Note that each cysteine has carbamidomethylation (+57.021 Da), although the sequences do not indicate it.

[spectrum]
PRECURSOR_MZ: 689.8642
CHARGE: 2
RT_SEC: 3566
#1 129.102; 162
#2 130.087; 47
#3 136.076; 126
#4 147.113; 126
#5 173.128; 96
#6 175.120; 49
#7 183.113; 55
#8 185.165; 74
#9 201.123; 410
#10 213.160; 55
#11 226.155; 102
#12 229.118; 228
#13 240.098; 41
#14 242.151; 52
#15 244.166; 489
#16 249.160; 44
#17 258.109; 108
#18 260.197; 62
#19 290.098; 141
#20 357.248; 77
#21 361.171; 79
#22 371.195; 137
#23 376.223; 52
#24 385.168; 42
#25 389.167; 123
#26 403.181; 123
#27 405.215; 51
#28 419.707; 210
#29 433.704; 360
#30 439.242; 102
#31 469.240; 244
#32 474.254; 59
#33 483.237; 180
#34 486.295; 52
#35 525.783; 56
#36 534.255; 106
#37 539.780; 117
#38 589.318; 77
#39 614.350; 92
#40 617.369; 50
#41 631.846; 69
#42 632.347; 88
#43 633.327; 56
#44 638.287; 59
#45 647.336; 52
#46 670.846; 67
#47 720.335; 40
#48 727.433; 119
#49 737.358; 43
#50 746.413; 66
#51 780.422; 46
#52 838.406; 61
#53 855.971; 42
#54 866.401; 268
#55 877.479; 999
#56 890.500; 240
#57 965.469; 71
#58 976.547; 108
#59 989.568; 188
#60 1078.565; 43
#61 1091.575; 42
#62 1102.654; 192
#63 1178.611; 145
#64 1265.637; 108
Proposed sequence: ISSDVPYVETLR
Estimated probability: 99%
Precursor error: -0.1 ppm; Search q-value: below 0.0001; Protein's organism: Dicentrarchus labrax; Precursor neutral mass: 1377.714 Da
Annotated peaks:
- 175.120: y1+ +R
- 617.369: y5+
- 780.422: y6+ +Y
- 877.479: y7+ +P
- 439.242: y7++
- 976.547: y8+ +V
- 1091.575: y9+ +D
- 1178.611: y10+ +S
- 1265.637: y11+ +S
- 633.327: y11++
- 201.123: b2+ +IS
- 403.181: b4+ +SD
- 183.113: b2-H2O+
- 385.168: b4-H2O+
- 173.128: a2+
- 290.098: int. SSD
- 389.167: int. SSDV
- 136.076: imm(Y)
Another precursor seems to contribute: VEQKEDHVLVYIQELPK (3+, m/z 689.71): y1+ 147.113, b2+ 229.118, y2+ 244.166, y3+ 357.248, y4+ 486.295, y5+ 614.350, y6+ 727.433, b7+ 866.401, y7+ 890.500, b8+ 965.469, y8+ 989.568, y9+ 1102.654

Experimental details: The sample derives from Dicentrarchus labrax. Digestion was done with trypsin. Data were collected on Orbitrap Exploris 480.